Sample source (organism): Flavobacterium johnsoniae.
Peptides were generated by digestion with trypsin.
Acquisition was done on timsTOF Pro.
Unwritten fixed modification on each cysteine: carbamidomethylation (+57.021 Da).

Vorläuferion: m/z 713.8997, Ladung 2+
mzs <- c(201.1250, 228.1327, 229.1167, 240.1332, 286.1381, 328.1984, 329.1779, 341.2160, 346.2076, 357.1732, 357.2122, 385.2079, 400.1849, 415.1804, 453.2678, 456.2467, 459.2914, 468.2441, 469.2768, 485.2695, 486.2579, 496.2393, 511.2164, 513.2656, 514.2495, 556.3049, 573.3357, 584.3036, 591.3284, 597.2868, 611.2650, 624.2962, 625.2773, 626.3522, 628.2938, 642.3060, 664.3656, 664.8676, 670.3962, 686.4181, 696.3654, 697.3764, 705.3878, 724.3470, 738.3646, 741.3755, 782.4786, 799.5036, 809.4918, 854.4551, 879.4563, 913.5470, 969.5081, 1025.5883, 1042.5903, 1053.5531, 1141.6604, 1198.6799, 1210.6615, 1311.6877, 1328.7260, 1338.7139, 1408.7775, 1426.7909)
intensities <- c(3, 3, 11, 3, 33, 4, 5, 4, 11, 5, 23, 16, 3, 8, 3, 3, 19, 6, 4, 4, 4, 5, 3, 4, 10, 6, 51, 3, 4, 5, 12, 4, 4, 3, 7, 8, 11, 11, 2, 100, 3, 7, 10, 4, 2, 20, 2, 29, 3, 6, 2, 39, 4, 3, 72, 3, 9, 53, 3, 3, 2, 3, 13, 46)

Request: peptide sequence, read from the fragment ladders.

At charge 2+, a precursor m/z of 713.8997 gives a neutral mass of 1425.785 Da.

y ions read from the C-terminal end; the starting point is water plus a proton (19.018):
y ion 346.2076: +327.1898 = a gap, not read here
y ion 459.2914: +113.0838 = L/I
y ion 573.3357: +114.0443 = N
y ion 686.4181: +113.0824 = L/I
y ion 799.5036: +113.0855 = L/I
y ion 913.5470: +114.0434 = N
y ion 1042.5903: +129.0433 = E
y ion 1141.6604: +99.0701 = V
y ion 1198.6799: +57.0195 = G
Whole peptide (MH+) minus the last y ion: 228.11 = possibly D + L/I, or E + V, or M + P (order not shown)

For the b series, read from the N-terminus and start from a proton (1.007):
b2 229.1167: +228.1094 = possibly D + L/I, or E + V, or M + P (order not shown)
b3 286.1381: +57.0214 = G
b4 385.2079: +99.0698 = V
b5 514.2495: +129.0416 = E
b6 628.2938: +114.0443 = N
b7 741.3755: +113.0817 = L/I
b8 854.4551: +113.0796 = L/I

What the steps support is [gap 228.1094]GVENLLNL[gap 327.1898]; they leave the rest open. Read L as L or I.

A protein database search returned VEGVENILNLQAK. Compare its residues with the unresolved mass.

VE weighs 228.111, for the gap of 228.1094.
QAK weighs 327.191, for the gap of 327.1898.
The whole peptide comes to 1425.783 Da, against 1425.785 measured.

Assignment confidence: 99%
Fragment ions: 201.1250 a2, 228.1327 internal NI, 229.1167 b2, 286.1381 b3, 328.1984 y3-H2O, 329.1779 y3-NH3, 341.2160 internal NIL, 346.2076 y3, 357.2122 a4, 385.2079 b4, 400.1849 internal GVEN, 415.1804 internal EGVE, 456.2467 internal VENI, 459.2914 y4, 469.2768 internal LNLQ, 486.2579 a5, 496.2393 b5-H2O, 514.2495 b5, 556.3049 y5-NH3, 573.3357 y5, 591.3284 y11-NH3^2, 611.2650 b6-NH3, 628.2938 b6, 664.3656 y12^2, 664.8676 y12^2 iso1, 686.4181 y6, 705.3878 precursor-NH3^2, 724.3470 b7-NH3, 741.3755 b7, 782.4786 y7-NH3, 799.5036 y7, 854.4551 b8, 913.5470 y8, 1042.5903 y9, 1141.6604 y10, 1198.6799 y11, 1426.7909 precursor